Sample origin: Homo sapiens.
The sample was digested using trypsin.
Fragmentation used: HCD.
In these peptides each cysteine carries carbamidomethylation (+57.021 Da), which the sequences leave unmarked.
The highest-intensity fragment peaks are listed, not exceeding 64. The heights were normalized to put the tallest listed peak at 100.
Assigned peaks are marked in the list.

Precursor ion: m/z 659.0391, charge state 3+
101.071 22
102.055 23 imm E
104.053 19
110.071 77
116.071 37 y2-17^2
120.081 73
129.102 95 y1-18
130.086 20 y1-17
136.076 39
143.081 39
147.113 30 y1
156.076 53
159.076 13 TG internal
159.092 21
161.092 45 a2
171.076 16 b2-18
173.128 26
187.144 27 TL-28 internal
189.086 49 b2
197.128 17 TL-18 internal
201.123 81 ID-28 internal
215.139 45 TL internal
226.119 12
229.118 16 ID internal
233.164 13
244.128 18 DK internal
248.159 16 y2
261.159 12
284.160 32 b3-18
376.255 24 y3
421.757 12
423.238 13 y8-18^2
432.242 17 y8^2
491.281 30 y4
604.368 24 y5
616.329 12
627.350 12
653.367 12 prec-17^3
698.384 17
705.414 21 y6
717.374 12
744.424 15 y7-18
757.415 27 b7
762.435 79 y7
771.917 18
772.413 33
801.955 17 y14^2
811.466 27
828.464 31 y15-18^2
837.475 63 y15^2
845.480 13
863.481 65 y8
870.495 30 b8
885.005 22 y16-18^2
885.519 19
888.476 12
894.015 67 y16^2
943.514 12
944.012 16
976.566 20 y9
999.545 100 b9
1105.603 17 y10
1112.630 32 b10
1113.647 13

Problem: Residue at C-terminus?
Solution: Lysine, K.

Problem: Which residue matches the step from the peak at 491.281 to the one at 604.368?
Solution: Peak-to-peak difference 113.087; matches leucine or isoleucine (L/I), residue mass 113.084.

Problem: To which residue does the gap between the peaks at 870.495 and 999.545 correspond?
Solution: The interval measures 129.050 and matches glutamate (E), residue mass 129.043.

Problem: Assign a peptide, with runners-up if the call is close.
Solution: STLADRLLELTGTIDKTK 0.99

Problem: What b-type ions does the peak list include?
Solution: b2, b7, b8, b9 and b10.

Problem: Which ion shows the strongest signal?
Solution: The peak at m/z 999.545 belongs to b9, i.e. the first 9 residues (STLADRLLE), charge 1+.